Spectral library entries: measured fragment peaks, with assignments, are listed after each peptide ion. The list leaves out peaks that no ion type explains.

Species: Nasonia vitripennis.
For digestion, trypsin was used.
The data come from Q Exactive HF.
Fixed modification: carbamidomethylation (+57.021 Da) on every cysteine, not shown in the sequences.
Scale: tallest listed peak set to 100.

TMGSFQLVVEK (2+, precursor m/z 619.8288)
86.097	100	imm L/I
101.071	8	imm Q
102.055	8	imm E
104.053	7	imm M
120.081	39	imm F
129.102	38	y(1)-H2O
130.086	9	y(1)-NH3
147.113	25	y(1)
205.101	47	a(2)
233.095	15	b(2)
258.144	7	y(2)-H2O
276.159	5	y(2)
375.226	10	y(3)
474.291	5	y(4)
587.370	6	y(5)
862.493	5	y(7)
1006.555	32	y(9)
How sure: confident, 99%

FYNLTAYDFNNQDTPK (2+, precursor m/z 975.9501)
136.075	82	imm Y
147.112	35	y(1)
197.127	9	int(LT-H2O)
200.140	16	int(NL-CO)
215.139	10	int(LT)
228.133	13	int(NL)
244.165	34	y(2)
278.112	40	int(YN)
283.142	79	a(2)
311.137	44	b(2)
345.211	11	y(3)
425.180	84	b(3)
538.265	16	b(4)
588.288	16	y(5)
693.322	13	b(6)-NH3
816.397	12	y(7)
963.460	57	y(8)
966.940	28	precursor-H2O++
1078.481	61	y(9)
1241.541	100	y(10)
1295.573	13	y(11)-NH3
1312.576	87	y(11)
1413.627	81	y(12)
1640.759	16	y(14)
How sure: confident, 99%

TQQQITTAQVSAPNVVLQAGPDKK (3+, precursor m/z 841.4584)
200.103	7	int(AQ)
212.102	15	b(2)-H2O
230.113	57	b(2)
257.124	29	int(QQ)
275.206	18	y(2)
301.149	14	int(TAQ)
311.170	6	int(PNV)
358.171	23	b(3)
370.207	7	int(QQI)
402.194	12	int(TTAQ)
486.228	15	b(4)
544.303	8	y(5)
582.291	6	b(5)-NH3
599.317	23	b(5)
615.336	19	y(6)
633.370	28	y(12)++
668.876	7	y(13)++
743.392	14	y(7)
856.477	22	y(8)
861.472	8	y(17)++
955.540	20	y(9)
962.532	29	y(19)++
963.027	47	y(19)++ 13C
1019.060	17	y(20)++
1138.593	21	y(22)-NH3++
1147.134	7	y(22)++
1265.718	100	y(12)
1336.727	20	y(13)
1423.791	55	y(14)
1522.834	16	y(15)
How sure: confident, 99%